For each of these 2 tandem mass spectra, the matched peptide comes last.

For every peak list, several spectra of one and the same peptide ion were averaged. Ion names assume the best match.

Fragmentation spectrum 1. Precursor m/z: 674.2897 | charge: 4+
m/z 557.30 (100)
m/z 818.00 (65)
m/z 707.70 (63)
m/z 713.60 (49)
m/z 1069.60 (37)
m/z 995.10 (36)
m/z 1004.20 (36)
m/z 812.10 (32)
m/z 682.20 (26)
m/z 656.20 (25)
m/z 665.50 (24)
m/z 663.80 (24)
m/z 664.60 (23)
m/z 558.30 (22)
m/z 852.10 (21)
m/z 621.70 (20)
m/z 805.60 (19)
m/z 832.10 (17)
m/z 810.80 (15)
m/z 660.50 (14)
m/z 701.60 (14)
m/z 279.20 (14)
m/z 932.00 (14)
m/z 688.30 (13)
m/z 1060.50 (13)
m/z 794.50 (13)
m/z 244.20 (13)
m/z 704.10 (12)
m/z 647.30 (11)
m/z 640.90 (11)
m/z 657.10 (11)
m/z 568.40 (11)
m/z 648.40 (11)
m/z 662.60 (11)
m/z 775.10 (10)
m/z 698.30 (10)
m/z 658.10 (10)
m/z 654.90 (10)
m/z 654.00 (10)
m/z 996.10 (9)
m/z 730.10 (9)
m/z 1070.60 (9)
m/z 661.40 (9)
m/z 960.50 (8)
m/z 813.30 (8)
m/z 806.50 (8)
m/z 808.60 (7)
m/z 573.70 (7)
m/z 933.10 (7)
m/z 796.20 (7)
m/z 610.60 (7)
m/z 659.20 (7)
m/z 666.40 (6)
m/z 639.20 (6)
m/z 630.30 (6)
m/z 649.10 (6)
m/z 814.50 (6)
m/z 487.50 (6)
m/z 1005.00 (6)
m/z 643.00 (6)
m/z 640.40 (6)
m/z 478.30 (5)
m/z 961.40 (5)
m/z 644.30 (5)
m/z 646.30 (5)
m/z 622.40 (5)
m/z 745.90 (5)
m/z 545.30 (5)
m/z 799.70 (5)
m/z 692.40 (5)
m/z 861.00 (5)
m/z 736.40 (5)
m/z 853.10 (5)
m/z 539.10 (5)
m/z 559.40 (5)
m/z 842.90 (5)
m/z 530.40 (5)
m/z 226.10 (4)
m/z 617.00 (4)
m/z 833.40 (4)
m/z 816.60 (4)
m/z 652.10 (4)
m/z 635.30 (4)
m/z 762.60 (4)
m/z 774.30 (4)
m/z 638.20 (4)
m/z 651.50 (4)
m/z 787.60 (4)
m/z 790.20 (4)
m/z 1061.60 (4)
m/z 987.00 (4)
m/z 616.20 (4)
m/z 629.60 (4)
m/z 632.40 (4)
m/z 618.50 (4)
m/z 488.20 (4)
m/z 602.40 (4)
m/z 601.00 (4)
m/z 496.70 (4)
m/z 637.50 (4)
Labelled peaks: 557.30 [y5+] | 818.00 [b21+++] | 713.60 [b18+++] | 1069.60 [b18++] | 995.10 [b17-H2O++] | 1004.20 [b17++] | 656.20 [b11++] | 558.30 [y5+ iso1] | 852.10 [b14++] | 621.70 [b15+++] | 279.20 [y5++] | 932.00 [b15++] | 688.30 [y6+] | 1060.50 [b18-H2O++] | 794.50 [b13++] | 244.20 [y2+] | 647.30 [b11-H2O++] | 640.90 [b16+++] | 568.40 [b14+++] | 730.10 [b12++] | 960.50 [b16++] | 692.40 [y12++]
Candidate: YKDSAQKDDM(ox)IFEDC(cam)GSMPSEPK (confidence 0.99)

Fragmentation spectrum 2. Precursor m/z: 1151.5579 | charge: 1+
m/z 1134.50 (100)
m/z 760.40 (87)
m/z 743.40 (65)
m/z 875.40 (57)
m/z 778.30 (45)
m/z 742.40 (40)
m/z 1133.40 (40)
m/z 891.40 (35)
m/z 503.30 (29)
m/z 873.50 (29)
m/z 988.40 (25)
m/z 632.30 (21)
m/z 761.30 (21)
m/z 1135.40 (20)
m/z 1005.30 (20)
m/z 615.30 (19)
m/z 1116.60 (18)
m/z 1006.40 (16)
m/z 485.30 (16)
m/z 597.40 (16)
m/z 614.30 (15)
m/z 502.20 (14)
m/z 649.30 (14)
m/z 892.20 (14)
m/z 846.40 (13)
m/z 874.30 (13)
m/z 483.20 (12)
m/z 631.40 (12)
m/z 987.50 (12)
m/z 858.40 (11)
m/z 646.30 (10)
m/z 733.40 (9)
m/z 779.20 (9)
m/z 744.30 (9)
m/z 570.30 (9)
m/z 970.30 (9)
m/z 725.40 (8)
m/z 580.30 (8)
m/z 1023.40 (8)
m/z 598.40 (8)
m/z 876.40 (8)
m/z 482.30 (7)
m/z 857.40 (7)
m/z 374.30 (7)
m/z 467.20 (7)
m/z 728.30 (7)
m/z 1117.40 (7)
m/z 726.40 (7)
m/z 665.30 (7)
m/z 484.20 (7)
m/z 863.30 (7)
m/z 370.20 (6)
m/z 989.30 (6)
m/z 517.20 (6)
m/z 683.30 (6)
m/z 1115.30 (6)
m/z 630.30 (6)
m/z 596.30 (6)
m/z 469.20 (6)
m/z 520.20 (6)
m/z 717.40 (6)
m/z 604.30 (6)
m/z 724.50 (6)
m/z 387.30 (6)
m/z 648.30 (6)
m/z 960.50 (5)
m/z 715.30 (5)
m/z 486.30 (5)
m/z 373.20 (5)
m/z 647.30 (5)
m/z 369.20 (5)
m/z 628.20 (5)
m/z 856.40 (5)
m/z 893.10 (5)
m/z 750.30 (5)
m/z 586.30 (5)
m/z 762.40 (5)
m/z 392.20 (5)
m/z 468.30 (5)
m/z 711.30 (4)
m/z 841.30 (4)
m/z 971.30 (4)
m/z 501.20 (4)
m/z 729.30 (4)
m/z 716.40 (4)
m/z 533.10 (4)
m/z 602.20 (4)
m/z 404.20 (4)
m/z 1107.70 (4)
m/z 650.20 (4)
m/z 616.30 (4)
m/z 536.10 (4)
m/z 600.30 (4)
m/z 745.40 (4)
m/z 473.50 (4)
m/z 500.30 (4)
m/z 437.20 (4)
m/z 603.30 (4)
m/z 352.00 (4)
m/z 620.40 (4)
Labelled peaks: 1134.50 [p-NH3+] | 760.40 [y6+] | 743.40 [y6-NH3+] | 875.40 [y7+] | 778.30 [b6+] | 742.40 [y6-H2O+] | 1133.40 [p-H2O+] | 891.40 [b7+] | 503.30 [y4+] | 988.40 [y8+] | 632.30 [y5+] | 761.30 [y6+ iso1] | 1005.30 [b8+] | 615.30 [y5-NH3+] | 1006.40 [b8+ iso1] | 485.30 [y4-H2O+] | 614.30 [y5-H2O+] | 502.20 [b4-H2O+] | 649.30 [b5+] | 987.50 [b8-H2O+] | 858.40 [y7-NH3+] | 779.20 [b6+ iso1] | 744.30 [y6-NH3+ iso1] | 876.40 [y7+ iso1] | 989.30 [y8+ iso1] | 486.30 [y4-H2O+ iso1] | 650.20 [b5+ iso1] | 616.30 [y5-NH3+ iso1]
Candidate: YIDQEELNK (confidence 0.99)

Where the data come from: Sample: Rattus norvegicus. Peptides were fragmented with CID. Fragment m/z values are accurate only to about 0.5.